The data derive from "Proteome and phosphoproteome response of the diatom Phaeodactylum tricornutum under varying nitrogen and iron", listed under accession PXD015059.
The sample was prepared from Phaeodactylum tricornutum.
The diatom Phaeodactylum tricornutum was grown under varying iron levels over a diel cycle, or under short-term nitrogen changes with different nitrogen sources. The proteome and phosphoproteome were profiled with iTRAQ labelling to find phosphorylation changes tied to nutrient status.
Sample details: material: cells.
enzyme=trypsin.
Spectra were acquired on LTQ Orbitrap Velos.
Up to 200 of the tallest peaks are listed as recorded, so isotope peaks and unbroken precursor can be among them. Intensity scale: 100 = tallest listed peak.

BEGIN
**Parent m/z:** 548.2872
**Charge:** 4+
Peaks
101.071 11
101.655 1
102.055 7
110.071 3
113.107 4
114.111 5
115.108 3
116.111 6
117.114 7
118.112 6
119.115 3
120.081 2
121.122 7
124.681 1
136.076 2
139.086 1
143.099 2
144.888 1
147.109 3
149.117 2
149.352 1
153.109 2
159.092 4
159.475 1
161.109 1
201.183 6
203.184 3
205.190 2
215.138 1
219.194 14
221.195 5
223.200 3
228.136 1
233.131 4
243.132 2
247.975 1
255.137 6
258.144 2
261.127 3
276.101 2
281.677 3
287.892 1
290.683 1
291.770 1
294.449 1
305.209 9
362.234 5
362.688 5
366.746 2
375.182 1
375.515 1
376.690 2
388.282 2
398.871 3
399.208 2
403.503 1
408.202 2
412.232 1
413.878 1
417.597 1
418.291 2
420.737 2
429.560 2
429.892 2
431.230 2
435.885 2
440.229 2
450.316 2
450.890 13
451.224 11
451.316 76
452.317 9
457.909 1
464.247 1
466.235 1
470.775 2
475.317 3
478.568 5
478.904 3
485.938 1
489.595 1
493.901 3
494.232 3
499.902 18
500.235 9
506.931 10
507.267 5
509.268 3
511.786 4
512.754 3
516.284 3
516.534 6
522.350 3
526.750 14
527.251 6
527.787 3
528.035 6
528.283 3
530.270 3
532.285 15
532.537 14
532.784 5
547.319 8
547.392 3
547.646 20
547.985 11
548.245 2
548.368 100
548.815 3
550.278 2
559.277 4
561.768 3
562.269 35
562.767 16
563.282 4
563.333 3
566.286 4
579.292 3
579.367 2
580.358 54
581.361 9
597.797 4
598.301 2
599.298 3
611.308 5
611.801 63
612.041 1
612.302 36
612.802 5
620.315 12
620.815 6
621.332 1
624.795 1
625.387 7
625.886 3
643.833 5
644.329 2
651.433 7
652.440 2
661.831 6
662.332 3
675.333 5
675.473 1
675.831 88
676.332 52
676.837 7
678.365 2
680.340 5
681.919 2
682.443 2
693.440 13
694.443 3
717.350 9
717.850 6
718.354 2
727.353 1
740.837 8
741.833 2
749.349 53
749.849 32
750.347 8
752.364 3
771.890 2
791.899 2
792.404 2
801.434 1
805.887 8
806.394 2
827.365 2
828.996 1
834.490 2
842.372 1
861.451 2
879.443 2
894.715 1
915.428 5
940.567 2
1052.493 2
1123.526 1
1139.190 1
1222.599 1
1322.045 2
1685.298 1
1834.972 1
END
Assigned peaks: immonium Q (101.071); immonium E (102.055); immonium H (110.071); tag reporter (113.107); tag reporter (114.111); tag reporter (115.108); tag reporter (116.111); tag reporter (117.114); tag reporter (118.112); tag reporter (119.115); tag reporter (121.122); immonium Y (136.076); immonium W (159.092); int. LE-CO (215.138); int. M(ox)L-CO (233.131); int. LE (243.132); int. M(ox)L (261.127); int. QM(ox) (276.101); y2-H2O(2+) (281.677); y2(2+) (290.683); cleaved tag (305.209); b1 (362.234); y4-NH3(2+) (412.232); y4(2+) (420.737); y1 (451.316); y1+i (452.317); b2 (509.268); b6(2+) (526.750); b6(2+)+i (527.251); precursor-CH4SO(4+) (532.285); precursor-CH4SO(4+)+i (532.537); precursor-CH4SO(4+)+2i (532.784); b7(2+) (562.269); b7(2+)+i (562.767); y2-NH3 (563.333); b3 (566.286); y2 (580.358); y2+i (581.361); b8(2+) (611.801); b8(2+)+i (612.302); b8(2+)+2i (612.802); b9(2+) (675.831); b9(2+)+i (676.332); b9(2+)+2i (676.837); y3 (693.440); y3+i (694.443); b10-NH3(2+) (740.837); b10(2+) (749.349); b10(2+)+i (749.849); b10(2+)+2i (750.347); b4 (752.364); b11(2+) (805.887); b11(2+)+i (806.394); b5 (915.428); b6 (1052.493); b7 (1123.526); b8 (1222.599)
Match: (itraq8)-GM(ox)GWYHAVQM(ox)LEK(itraq8) - confident
Formula: C84[13C]14H152N24[15N]2O26S2; Precursor mass error: -1.2 ppm; Matched intensity: 59%; Backbone bonds with an ion: 12 of 12; From protein: Gfo/Idh/MocA-like oxidoreductase N-terminal domain-containing protein (PHATRDRAFT_49287, B7GA38); Taxon: Phaeodactylum tricornutum; Neutral mass: 2189.120 Da; Order taken from the database: none